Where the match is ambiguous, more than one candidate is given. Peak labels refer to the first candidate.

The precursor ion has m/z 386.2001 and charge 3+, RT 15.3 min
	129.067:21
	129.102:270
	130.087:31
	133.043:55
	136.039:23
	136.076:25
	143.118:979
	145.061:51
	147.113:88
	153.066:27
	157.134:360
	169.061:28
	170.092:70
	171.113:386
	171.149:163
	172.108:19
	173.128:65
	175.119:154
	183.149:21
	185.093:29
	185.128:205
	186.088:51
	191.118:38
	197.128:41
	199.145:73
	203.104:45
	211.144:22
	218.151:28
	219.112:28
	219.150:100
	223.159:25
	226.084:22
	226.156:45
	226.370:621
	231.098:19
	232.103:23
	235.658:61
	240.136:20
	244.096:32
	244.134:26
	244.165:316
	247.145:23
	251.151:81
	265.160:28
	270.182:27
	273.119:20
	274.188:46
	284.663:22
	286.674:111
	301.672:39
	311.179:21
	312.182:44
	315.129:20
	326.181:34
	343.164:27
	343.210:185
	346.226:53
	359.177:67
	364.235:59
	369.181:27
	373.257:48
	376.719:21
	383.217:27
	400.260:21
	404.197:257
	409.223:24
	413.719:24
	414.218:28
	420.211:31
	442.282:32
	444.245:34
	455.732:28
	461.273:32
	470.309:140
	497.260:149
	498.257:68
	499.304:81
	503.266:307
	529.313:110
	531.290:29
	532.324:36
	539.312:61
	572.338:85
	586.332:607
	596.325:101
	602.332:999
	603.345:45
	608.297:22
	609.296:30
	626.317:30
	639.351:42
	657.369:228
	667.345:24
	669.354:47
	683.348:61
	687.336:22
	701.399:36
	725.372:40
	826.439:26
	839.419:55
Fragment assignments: 175.119 y(1), 312.182 y(2), 383.217 y(3), 497.260 y(4), 596.325 y(5), 725.372 y(6), 839.419 y(7), 420.211 y(7)++, 455.732 y(8)++, 247.145 b(2), 414.218 b(4)-H2O, 219.150 a(2)
Proposed sequence: VFANEVNAHR, probability 0.90
Modifications: none
Elemental formula: C50H77N17O15
Monoisotopic mass: 1155.5785 Da
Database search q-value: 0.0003
Protein: Microtubule-actin cross-linking factor 1, isoforms 6/7 (MACF1, O94854)
Residues: 2614-2623
Observed mass: 1155.578 Da
Residues whose order the peaks leave open: V1-F2
Further peaks fit a co-eluting peptide: AVVVC(cam)PK [z=2] - 147.113 y(1), 171.113 b(2), 244.165 y(2), 270.182 b(3), 404.197 y(3), 503.266 y(4), 602.332 y(5)

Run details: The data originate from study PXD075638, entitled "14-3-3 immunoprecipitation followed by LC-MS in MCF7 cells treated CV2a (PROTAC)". The sample was obtained from Homo sapiens. Sample conditions: strain: MCF7; material: cells; extract: pan-14-3-3 immunoprecipitation. The enzyme used for digestion was trypsin. The measurements used Orbitrap Exploris 480 as the mass spectrometer and HCD for fragmentation.